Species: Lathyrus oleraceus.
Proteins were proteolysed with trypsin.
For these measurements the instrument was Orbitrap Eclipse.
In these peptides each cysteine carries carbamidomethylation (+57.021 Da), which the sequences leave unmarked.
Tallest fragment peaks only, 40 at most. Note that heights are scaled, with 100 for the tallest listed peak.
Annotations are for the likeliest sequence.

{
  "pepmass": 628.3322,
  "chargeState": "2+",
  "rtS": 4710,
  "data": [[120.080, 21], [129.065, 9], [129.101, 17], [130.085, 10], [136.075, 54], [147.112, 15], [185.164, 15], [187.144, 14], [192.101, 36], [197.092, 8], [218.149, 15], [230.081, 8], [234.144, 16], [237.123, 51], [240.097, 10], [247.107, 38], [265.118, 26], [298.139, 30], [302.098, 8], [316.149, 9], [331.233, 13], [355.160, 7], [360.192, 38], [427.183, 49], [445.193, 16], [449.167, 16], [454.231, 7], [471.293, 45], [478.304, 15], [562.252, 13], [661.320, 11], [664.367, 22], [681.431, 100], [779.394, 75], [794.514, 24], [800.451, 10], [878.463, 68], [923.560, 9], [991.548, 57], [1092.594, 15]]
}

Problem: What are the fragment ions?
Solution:
y1 +K: 147.11
y2 +A: 218.15
y3 +I: 331.23
y4 +F: 478.30
y6 +AD: 664.37
y7 +D: 779.39
y8 +V: 878.46
y9 +L: 991.55
y10 +T: 1092.59
b2 +YT: 265.12
y1-18: 129.10
y1-17: 130.09
b2-18: 247.11
b3-18: 360.19
a2: 237.12
int DAD: 302.10
int DADF: 449.17
imm(F): 120.08
imm(Y): 136.08

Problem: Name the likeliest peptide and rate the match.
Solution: YTLVDADFIAK
Confidence in the match: near certain

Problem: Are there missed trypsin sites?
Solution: It has none.

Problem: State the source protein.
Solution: Uncharacterized protein (KIW84_020886, A0A9D5B382, Pisum sativum), residues 77 to 87.